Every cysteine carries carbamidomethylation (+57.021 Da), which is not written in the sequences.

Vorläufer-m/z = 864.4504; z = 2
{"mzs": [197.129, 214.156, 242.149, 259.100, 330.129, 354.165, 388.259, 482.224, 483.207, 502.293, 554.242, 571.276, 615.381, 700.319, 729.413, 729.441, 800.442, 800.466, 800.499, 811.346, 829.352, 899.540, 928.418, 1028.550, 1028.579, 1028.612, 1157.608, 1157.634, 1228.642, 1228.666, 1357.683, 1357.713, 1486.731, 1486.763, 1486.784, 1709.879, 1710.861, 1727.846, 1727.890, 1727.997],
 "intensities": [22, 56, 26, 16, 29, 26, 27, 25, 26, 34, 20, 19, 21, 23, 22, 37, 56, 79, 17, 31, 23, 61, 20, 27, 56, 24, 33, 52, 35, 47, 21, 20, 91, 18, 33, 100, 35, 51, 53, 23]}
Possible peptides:
  QIEEAEEVANLNLQK: confident
Elemental formula: C73H122N20O28
Theoretical neutral mass: 1726.8737 Da
Error: +7.2 ppm
Share of listed intensity explained: 56%
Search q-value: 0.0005
Neutral mass: 1726.886 Da
Order taken from the database: Q1-I2, L13-K15
Peak labels:
  388.259 y3
  502.293 y4
  615.381 y5
  729.413 y6
  800.466 y7
  899.540 y8
  1028.579 y9
  1157.608 y10
  1228.642 y11
  1357.683 y12
  1486.731 y13
  242.149 b2
  571.276 b5
  700.319 b6
  829.352 b7
  928.418 b8
  354.165 b3-NH3
  482.224 b4-H2O
  483.207 b4-NH3
  554.242 b5-NH3
  811.346 b7-H2O
  214.156 a2
  330.129 int EEA

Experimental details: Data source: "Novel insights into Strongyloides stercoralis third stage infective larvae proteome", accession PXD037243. The sample was sourced from Strongyloides stercoralis. Conditions of this sample: material: infective third-stage larvae (iL3); time: 3 days agar plate culture; extract: RapiGest SF in TEAB lysate, tryptic digest. Enzyme: trypsin. Acquisition was done on TripleTOF 5600.